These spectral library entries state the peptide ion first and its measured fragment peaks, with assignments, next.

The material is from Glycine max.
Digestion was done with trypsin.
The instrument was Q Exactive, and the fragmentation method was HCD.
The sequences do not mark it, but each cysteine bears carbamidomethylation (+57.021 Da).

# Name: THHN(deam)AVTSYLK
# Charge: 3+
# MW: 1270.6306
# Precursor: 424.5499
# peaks
88.040   7
89.774   4
97.415   19
110.072   30 "immonium H"
113.628   4
129.102   48 "y1-H2O"
130.086   32 "y1-NH3"
134.530   4
135.573   4
136.076   68 "immonium Y"
143.118   7
146.152   4
147.113   50 "y1"
147.627   4
151.075   3
153.664   4
156.561   5
159.076   26
171.076   4 "internal TS-H2O"
173.128   7
189.087   7 "internal TS"
192.505   4
195.087   6
196.341   4
197.375   4
202.029   4
210.111   17
211.972   5
223.100   9
223.107   7 "internal SY-CO"
233.030   4
235.083   4
237.820   4
239.113   45 "b2"
242.186   7 "y2-H2O"
246.097   4
246.103   29 "b4++"
248.051   4
249.159   4
251.102   23 "internal SY"
253.093   9 "internal HN(deam)"
260.196   49 "y2"
267.624   19
268.609   4
270.041   4
272.616   8 "b5-H2O++"
281.621   20 "b5++"
286.140   34 "internal N(deam)AV"
294.286   4
295.145   16
308.153   53
316.167   4
317.159   24
324.130   33 "internal HN(deam)A"
328.151   5
334.139   46 "internal TSY-H2O"
347.874   5
352.150   19 "internal TSY"
354.454   5
354.671   5
357.662   5
358.162   18 "b3-H2O"
376.172   41 "b3"
414.043   5
436.693   5
439.628   5
459.730   4
465.234   7 "internal TSYL"
477.459   5
491.199   16 "b4"
510.292   63 "y4"
521.158   9
521.680   5
534.242   6 "a5"
535.730   4
544.225   5 "b5-H2O"
562.236   66 "b5"
568.776   5
576.703   7
593.399   5
611.339   100 "y5"
619.865   4
661.305   7 "b6"
700.572   5
710.407   8 "y6"
781.443   7 "y7"
796.863   6
1000.885   5
1090.977   6
1245.666   5
Chance of being right: 0.99